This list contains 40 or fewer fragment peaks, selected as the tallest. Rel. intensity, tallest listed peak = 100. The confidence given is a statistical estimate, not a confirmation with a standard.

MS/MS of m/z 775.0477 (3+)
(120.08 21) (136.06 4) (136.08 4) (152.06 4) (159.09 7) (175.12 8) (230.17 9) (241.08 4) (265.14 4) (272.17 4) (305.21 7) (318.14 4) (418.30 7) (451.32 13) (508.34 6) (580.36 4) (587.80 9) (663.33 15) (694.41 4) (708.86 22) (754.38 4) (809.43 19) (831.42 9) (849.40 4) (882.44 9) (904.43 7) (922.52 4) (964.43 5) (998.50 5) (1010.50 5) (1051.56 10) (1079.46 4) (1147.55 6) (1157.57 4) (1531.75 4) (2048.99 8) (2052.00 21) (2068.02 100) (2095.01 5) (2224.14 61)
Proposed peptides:
1. [TMTpro]-LFEDLEFQQLERES[Phospho]R (prob. 99%)
Precursor error: -0.2 ppm; Intensity explained: 28%; Bond coverage: 6 of 14; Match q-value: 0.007; Precursor neutral mass: 2322.121 Da; Order not fixed by the main ion series: F2-E3, F7-S14
Peak annotations:
* 708.86 = y11-H3PO4++
* 120.08 = F immonium
* 809.43 = b4
* 1051.56 = b6
* 587.80 = y9-H3PO4++
* 175.12 = y1
* 305.21 = tag ion
* 418.30 = b1
* 904.43 = y14-H3PO4++
* 265.14 = y4-H3PO4++
* 1531.75 = y12-H3PO4
* 694.41 = b3
* 922.52 = b5

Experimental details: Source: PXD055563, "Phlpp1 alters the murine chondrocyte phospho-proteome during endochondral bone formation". The sample derives from Mus musculus. The sample: material: chondrocytes; extract: phosphopeptide enriched (Fe-NTA); fraction: 08. Digestion protease: trypsin. Which instrument? Orbitrap Fusion Lumos.